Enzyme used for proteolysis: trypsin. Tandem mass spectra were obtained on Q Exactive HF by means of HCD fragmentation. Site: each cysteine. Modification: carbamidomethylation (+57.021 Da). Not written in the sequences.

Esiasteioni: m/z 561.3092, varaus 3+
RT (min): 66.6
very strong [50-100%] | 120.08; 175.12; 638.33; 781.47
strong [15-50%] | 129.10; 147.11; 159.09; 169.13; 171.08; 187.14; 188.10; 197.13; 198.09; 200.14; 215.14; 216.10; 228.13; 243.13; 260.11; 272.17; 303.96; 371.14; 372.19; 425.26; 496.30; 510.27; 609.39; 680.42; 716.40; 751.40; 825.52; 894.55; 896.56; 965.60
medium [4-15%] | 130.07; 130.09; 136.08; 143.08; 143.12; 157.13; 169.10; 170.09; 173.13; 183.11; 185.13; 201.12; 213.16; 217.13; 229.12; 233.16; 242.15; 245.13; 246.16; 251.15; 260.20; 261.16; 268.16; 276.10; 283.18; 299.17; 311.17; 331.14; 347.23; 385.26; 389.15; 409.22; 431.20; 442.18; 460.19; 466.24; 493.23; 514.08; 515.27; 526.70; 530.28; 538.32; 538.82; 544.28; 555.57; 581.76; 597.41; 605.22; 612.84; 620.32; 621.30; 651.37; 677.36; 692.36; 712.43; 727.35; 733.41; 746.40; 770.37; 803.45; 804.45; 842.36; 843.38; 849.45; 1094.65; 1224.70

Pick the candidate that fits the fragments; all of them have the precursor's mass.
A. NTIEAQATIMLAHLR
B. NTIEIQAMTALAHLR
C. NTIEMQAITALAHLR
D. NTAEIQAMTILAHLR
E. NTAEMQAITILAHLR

NTIEMQAITALAHLR, labeled C.

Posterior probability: 99%
Peak assignments: 175.12 -> y1 | 188.10 -> a2 | 198.09 -> b2-H2O | 216.10 -> b2 | 311.17 -> b3-H2O | 331.14 -> internal MQA | 371.14 -> internal EMQ-H2O | 389.15 -> internal EMQ | 425.26 -> y3 | 460.19 -> internal EMQA | 496.30 -> y4 | 538.32 -> y10-H2O++ | 538.82 -> y10-NH3++ | 609.39 -> y5 | 612.84 -> y11++ | 677.36 -> y12++ | 680.42 -> y6 | 781.47 -> y7 | 894.55 -> y8 | 965.60 -> y9 | 1224.70 -> y11